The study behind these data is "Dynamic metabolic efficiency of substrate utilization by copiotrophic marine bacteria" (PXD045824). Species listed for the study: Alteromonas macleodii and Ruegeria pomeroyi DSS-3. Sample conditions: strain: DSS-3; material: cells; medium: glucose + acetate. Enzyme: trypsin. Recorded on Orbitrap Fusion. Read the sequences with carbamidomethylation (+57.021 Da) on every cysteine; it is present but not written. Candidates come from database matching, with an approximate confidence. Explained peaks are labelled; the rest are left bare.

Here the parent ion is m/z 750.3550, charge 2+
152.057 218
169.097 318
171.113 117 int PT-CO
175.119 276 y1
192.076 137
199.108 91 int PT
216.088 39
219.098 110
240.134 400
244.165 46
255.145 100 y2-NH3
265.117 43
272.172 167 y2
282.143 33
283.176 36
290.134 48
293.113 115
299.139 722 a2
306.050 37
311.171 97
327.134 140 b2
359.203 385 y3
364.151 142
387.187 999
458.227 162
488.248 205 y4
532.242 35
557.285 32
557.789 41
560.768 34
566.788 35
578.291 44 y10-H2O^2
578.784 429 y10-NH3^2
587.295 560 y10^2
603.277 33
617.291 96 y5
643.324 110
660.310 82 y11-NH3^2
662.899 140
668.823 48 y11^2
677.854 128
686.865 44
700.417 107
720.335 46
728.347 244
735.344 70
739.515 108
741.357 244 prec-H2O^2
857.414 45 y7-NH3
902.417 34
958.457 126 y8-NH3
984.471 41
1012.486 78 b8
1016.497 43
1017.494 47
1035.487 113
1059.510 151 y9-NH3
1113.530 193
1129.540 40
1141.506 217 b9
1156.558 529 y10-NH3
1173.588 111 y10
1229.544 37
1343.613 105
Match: YYPTTTREESPR
Confidence: 90%
Next best: none in contention
Mods: none | Theoretical neutral mass: 1498.7052 Da | Precursor error: -6.5 ppm | Share of listed intensity explained: 51% | Cleavages seen: 7 of 11 | From protein: ferredoxin--NADP(+) reductase (SPO2637, Q5LQ59) | Residues: 196-207 | Species: Ruegeria pomeroyi | Order taken from the database: P3-R7